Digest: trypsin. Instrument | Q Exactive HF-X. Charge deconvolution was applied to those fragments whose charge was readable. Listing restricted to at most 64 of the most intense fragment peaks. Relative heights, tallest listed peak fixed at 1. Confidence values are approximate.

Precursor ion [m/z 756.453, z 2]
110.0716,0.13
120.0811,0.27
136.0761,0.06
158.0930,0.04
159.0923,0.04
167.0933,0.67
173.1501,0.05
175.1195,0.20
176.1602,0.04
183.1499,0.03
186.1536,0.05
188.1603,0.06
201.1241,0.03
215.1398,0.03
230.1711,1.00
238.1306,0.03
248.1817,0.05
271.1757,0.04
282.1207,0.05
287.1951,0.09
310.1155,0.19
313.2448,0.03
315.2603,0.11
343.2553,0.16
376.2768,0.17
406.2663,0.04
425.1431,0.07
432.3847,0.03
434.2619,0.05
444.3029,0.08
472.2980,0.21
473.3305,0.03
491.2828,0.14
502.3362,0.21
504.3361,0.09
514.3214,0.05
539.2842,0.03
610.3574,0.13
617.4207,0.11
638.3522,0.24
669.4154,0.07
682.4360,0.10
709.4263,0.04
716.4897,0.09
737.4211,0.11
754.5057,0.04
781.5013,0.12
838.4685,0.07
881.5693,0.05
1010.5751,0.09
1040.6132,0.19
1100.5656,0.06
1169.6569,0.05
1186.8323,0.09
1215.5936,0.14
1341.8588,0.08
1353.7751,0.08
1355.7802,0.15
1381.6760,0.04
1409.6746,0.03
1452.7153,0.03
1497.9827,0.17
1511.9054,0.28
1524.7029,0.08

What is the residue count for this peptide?
Number of residues: 11.

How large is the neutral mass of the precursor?
It comes to 1510.891 Da, via (m/z − 1.00728) × 2.

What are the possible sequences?
[+229.1629]-LEPLVNDLTLR (prob. 0.99)

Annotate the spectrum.
mz,ion
230.17,intact tag
1511.91,precursor
472.30,b2
502.34,y4
175.12,y1
1040.61,y9
343.26,b1
781.50,b5
315.26,a1
682.44,b4
1010.58,b7
444.30,a2
1169.66,y10
271.18,y2-NH3
158.09,y1-NH3
539.28,internal-PLVND